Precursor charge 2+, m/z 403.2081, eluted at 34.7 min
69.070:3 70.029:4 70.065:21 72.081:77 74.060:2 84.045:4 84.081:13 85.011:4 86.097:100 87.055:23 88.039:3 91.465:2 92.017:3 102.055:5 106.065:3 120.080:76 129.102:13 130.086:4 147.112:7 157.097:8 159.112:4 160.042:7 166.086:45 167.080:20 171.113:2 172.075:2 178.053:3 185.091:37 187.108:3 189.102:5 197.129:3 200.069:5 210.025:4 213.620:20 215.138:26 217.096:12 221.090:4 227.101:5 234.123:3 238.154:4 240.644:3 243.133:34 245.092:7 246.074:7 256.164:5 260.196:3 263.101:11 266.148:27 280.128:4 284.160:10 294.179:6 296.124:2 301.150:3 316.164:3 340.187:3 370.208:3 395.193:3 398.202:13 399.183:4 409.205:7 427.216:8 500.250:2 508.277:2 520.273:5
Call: IEPSVNF [fairly confident, 90%]
Mods: none; Chemical formula: C37H56N8O12; Theoretical neutral mass: 804.4018 Da; Precursor error: -0.2 ppm; Matched intensity: 75%; From protein: Vesicular integral-membrane protein VIP36 (LMAN2, Q12907); Precursor neutral mass: 804.402 Da; Residues the ladder does not order: I1-E2
Annotation: 70.065 immonium P; 72.081 immonium V; 84.045 immonium E-H2O; 86.097 immonium L/I; 87.055 immonium N; 102.055 immonium E; 120.080 immonium F; 157.097 internal PS-CO; 159.112 internal SV-CO; 166.086 y1; 167.080 internal PS-H2O; 185.091 internal PS; 187.108 internal SV; 215.138 a2; 227.101 internal EP; 243.133 b2; 263.101 y2-NH3; 266.148 internal PSV-H2O; 280.128 y2; 284.160 internal PSV; 301.150 internal SVN; 340.187 b3; 398.202 internal PSVN; 409.205 b4-H2O; 427.216 b4; 508.277 b5-H2O

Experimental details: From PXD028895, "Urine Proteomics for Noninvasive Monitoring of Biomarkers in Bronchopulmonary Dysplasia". The sample originates from Homo sapiens. Sample details: material: urine; time: within 72 hours of birth; extract: MStern Blotting tryptic digest. The proteins were cleaved with trypsin. The mass spectrometer used was Q Exactive, with HCD as the fragmentation method.